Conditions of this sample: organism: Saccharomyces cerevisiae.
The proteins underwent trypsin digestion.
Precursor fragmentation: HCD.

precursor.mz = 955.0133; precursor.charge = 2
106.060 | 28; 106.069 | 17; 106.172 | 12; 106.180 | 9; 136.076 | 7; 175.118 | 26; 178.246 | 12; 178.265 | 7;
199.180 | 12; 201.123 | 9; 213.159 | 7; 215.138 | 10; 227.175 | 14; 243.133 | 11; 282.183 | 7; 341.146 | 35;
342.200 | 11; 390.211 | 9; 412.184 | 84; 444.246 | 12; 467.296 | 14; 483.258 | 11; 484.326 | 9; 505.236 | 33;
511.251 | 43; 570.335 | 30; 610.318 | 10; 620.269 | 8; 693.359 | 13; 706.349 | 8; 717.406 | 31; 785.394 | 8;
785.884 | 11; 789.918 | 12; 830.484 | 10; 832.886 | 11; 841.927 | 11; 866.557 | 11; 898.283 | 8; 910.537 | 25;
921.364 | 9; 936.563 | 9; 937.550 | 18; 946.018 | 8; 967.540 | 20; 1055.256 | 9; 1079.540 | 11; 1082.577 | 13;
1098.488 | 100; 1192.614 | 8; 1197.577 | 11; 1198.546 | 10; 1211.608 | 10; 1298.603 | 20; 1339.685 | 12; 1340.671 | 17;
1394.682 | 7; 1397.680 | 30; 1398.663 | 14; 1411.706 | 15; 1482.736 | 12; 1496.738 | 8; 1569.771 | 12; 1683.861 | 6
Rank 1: ILISAAEEDHIFPANLR
Confidence: 99%
Mods: none | Calculated monoisotopic mass: 1908.0105 Da | Backbone bonds with an ion: 12 of 16 | Precursor neutral mass: 1908.012 Da
Peak assignments: 175.118 y1, 199.180 a2, 227.175 b2, 570.335 y5, 706.349 y12(2+), 717.406 y6, 785.394 y14(2+), 830.484 y7, 841.927 y15(2+), 946.018 parent-18(2+), 967.540 y8, 1079.540 b10, 1082.577 y9, 1192.614 b11, 1211.608 y10, 1339.685 b12, 1340.671 y11, 1394.682 y12-17, 1411.706 y12, 1482.736 y13, 1569.771 y14